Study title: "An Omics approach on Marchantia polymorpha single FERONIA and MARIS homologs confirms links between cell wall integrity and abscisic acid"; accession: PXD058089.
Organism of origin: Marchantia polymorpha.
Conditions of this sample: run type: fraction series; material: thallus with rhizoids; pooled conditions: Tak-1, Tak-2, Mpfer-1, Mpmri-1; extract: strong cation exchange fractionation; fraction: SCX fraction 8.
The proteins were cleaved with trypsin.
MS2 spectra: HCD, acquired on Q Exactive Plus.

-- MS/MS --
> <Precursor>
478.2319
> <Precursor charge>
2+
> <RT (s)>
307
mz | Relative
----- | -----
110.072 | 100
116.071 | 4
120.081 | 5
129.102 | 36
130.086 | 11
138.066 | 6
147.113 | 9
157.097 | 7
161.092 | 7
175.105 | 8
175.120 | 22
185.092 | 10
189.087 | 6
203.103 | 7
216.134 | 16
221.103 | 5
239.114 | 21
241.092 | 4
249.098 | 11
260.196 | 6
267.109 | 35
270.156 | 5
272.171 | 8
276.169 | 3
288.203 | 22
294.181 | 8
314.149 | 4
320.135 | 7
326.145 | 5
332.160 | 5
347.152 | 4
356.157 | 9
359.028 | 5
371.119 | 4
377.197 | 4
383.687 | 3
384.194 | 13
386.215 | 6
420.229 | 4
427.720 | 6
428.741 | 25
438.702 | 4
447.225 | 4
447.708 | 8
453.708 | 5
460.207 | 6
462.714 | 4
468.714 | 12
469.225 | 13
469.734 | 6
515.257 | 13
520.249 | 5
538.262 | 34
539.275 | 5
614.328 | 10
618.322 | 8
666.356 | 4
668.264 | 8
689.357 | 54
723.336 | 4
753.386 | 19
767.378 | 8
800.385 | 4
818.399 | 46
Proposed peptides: {"HEASNEIR": "firm"}
Modifications: none; Theoretical neutral mass: 954.4519 Da; Error: -2.8 ppm; Explained intensity: 46%; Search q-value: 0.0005
Assigned peaks:
immonium H	110.072
y1	175.120
a2	239.114
b2-H2O	249.098
b2	267.109
y2	288.203
b3-H2O	320.135
prec-H2O^2	469.225
y5	618.322
b6	668.264
y6	689.357
y7-H2O	800.385
y7	818.399